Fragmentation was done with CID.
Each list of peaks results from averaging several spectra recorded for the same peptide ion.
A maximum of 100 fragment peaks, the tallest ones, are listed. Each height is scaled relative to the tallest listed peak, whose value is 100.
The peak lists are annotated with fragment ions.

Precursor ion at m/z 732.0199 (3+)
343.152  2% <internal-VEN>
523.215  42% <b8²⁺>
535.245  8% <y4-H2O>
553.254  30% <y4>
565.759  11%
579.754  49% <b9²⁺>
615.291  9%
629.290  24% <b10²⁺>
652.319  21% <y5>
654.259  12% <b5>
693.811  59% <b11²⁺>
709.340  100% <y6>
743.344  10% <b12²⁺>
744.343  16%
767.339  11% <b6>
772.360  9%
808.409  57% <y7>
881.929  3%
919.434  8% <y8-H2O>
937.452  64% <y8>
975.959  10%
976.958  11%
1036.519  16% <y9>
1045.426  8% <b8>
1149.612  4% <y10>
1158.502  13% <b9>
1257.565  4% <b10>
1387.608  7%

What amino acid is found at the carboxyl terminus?
It is lysine (K).

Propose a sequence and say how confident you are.
TYDHHIYDLVEVGVENYK (near certain)

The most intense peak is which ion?
m/z 709.340 represents y6, namely the last 6 residues (GVENYK), charge 1+.

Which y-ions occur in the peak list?
y4, y5, y6, y7, y8, y9 and y10.

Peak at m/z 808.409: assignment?
The peak at m/z 808.409 is y7: the last 7 residues (VGVENYK), charge 1+.

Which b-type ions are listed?
b5, b6, b8, b9, b10, b11 and b12.